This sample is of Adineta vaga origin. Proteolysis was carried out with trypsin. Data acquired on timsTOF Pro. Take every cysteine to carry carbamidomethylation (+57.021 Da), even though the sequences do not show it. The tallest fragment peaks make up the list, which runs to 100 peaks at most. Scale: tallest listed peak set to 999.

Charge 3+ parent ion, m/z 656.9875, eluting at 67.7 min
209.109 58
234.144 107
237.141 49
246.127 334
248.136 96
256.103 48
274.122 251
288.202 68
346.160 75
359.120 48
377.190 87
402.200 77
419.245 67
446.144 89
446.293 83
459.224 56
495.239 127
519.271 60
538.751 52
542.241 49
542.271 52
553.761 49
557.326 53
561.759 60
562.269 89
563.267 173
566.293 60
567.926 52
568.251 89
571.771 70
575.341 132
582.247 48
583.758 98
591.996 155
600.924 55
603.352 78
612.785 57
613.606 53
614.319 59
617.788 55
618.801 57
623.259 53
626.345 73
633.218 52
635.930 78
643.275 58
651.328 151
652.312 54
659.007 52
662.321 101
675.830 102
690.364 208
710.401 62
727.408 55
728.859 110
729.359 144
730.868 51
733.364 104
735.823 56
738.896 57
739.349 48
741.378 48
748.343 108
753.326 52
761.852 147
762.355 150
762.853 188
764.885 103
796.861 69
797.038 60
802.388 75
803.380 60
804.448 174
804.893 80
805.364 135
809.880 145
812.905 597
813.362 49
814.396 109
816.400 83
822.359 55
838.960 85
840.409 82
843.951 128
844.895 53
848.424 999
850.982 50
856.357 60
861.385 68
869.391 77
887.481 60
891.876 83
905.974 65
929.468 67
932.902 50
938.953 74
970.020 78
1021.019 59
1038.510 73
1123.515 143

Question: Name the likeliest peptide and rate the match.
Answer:
#1 CIAPAHLQDCIDELVSK - 99%

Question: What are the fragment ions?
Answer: 234.14 -> y2 | 246.13 -> a2 | 274.12 -> b2 | 446.29 -> y4 | 495.24 -> b5-H2O | 542.27 -> y14³⁺ | 557.33 -> y5-H2O | 575.34 -> y5 | 583.76 -> b10²⁺ | 651.33 -> y11-H2O²⁺ | 690.36 -> y6 | 728.86 -> y12²⁺ | 729.36 -> y12²⁺ isotope | 753.33 -> b13-H2O²⁺ | 809.88 -> b14-H2O²⁺ | 812.91 -> y14²⁺ | 848.42 -> y15²⁺